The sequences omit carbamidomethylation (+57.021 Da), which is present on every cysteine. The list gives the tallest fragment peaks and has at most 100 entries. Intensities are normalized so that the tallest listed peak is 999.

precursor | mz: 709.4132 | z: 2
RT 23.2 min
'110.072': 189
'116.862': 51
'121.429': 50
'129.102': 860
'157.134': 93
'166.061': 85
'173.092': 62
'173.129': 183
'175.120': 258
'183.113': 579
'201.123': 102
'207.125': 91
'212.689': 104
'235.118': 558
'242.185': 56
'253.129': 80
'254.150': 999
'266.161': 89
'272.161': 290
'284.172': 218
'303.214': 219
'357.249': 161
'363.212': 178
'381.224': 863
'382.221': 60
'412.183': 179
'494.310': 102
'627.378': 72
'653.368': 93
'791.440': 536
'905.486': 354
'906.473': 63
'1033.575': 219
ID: VTAIKNPAELPHK, near certain
Precursor mass error: +2.1 ppm
Intensity explained: 84%
Bond coverage: 8 of 12
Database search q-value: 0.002
Source protein: Glyceraldehyde-3-phosphate dehydrogenase (SAMN04488557_0847, A0A1I7MZG2)
Neutral mass: 1416.812 Da
Stretches of unproven order: V1-T2, P7-E9, H12-K13
Assignments:
254.150: b3-H2O
381.224: y3
129.102: y1-H2O
183.113: b2-H2O
235.118: int PH
791.440: y7
905.486: y8
272.161: b3
1033.575: y9
284.172: y2
110.072: imm H
173.129: a2
412.183: int NPAE
363.212: y3-H2O
494.310: y4
201.123: b2
207.125: int PH-CO
266.161: y2-H2O
627.378: b6
173.092: int TA
242.185: int IK

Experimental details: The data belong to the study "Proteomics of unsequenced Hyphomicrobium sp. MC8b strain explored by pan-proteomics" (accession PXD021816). The sample was sourced from Hyphomicrobium sp. MC8b. Conditions of this sample: strain: MC8b; material: cells; medium: mineral minimal medium; time: exponential phase; genome: PRJEB40967. Enzyme used for proteolysis: trypsin. Instrument of acquisition: Q Exactive HF.